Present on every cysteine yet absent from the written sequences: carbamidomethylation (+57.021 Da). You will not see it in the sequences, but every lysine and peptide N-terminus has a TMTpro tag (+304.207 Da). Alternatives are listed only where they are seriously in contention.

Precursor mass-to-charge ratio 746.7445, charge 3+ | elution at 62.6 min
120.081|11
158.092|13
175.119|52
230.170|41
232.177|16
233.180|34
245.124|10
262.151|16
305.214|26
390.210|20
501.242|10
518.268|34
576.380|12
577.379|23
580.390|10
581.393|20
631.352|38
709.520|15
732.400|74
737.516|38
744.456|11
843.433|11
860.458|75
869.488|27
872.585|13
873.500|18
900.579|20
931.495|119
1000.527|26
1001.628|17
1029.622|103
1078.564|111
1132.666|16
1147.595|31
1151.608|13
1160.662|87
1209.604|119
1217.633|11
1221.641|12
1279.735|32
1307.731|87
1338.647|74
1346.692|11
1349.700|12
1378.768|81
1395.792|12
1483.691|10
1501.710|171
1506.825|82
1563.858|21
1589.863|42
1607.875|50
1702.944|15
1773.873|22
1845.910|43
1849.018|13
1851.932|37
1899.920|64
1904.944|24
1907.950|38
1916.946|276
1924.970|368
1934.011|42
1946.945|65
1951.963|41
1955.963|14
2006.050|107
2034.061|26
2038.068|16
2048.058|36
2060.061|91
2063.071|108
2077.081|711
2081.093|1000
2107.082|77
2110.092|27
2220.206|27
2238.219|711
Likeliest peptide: KYEMFAQTLQQSR
Assignment confidence: secure, 99%
Alternatives: n/a
Chemical formula: C87[13C]14H162N22[15N]4O28S
Bond coverage: 12 of 12
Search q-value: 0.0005
Taxon: Rattus norvegicus
Residues whose order the peaks leave open: none
Marked peaks:
175.12	y1
262.15	y2
390.21	y3
518.27	y4
631.35	y5
732.40	y6
860.46	y7
931.50	y8
1078.56	y9
1209.60	y10
1338.65	y11
1501.71	y12
737.52	b1
900.58	b2
1029.62	b3
1160.66	b4
1307.73	b5
1378.77	b6
1506.83	b7
1607.88	b8
1849.02	b10
158.09	y1-NH3
245.12	y2-NH3
501.24	y4-NH3
843.43	y7-NH3
1483.69	y12-H2O
1589.86	b8-H2O
1702.94	b9-H2O
709.52	a1
872.59	a2
1001.63	a3
1132.67	a4
1279.74	a5
2238.22	p
120.08	Imm-F
305.21	cleaved tag

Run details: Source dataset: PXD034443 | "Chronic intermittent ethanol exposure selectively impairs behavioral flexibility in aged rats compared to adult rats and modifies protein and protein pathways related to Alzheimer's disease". Taxonomy: Rattus norvegicus. Conditions of this sample: material: hippocampus; time: aged (70 weeks old at start); tmt mix: ethanol gavage and water gavage rats; fraction: 5. The peptides come from proteins digested with trypsin. Analysis was carried out on Q Exactive HF.